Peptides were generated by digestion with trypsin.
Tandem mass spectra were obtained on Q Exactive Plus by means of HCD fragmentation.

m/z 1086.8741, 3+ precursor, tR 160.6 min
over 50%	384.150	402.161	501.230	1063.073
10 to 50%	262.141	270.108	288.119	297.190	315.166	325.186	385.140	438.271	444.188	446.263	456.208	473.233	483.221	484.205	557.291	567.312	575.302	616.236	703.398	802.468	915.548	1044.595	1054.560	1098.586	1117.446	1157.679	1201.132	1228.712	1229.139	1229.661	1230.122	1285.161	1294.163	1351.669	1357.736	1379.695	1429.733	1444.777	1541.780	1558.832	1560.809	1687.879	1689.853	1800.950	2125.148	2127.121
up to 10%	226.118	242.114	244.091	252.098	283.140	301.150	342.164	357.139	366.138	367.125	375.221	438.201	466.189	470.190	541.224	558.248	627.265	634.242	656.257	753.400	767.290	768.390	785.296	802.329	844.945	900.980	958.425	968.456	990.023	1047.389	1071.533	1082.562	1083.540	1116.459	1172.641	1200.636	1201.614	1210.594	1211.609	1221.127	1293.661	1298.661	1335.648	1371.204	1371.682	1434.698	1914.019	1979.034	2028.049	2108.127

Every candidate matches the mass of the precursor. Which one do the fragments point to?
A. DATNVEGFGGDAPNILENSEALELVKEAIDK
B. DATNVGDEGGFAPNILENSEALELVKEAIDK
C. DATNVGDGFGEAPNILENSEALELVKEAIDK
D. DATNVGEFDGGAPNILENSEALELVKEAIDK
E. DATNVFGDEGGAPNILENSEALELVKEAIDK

B, sequence DATNVGDEGGFAPNILENSEALELVKEAIDK. Counting the matched b and y ions gives 25 for A, 30 for B, 27 for C, 26 for D and 25 for E.

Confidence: 99%
Marked peaks:
262.14,y2
375.22,y3
446.26,y4
575.30,y5
703.40,y6
802.47,y7
915.55,y8
1044.60,y9
1157.68,y10
1228.71,y11
1357.74,y12
1444.78,y13
1558.83,y14
1687.88,y15
1800.95,y16
900.98,y16^2
1914.02,y17
2028.05,y18
2125.15,y19
1063.07,y19^2
1098.59,y20^2
1200.64,y22^2
1229.14,y23^2
1293.66,y24^2
1379.70,y26^2
288.12,b3
402.16,b4
501.23,b5
558.25,b6
802.33,b8
557.29,y5-18
1541.78,y14-17
2108.13,y19-17
1054.56,y19-17^2
1285.16,y24-17^2
1371.20,y26-17^2
270.11,b3-18
384.15,b4-18
385.14,b4-17
483.22,b5-18
484.21,b5-17
541.22,b6-17
656.26,b7-17
785.30,b8-17
1116.46,b12-18
1117.45,b12-17
473.23,a5
244.09,internal-EN
283.14,internal-APN
315.17,internal-TNV
325.19,internal-PNI
438.27,internal-PNIL
567.31,internal-PNILE
1201.13,y22^2 13C
1294.16,y24^2 13C